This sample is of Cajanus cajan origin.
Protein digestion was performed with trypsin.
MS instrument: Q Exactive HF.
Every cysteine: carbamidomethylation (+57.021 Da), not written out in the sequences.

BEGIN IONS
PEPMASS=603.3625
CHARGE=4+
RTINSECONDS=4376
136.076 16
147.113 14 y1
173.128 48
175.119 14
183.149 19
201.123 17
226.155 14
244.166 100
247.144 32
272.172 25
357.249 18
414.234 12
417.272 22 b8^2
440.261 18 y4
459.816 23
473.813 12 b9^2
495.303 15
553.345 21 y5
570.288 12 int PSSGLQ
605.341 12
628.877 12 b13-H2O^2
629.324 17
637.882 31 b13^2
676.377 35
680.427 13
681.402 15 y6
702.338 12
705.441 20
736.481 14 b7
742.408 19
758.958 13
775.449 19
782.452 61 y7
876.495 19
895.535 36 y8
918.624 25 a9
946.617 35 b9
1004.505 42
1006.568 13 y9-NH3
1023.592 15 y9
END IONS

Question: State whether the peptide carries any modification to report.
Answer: None.

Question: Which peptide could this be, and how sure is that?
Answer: LKAGRPIPIPSSGLQITQLGHVK - 99%

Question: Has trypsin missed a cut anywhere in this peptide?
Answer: The enzyme failed to cut after K2, giving a count of 1.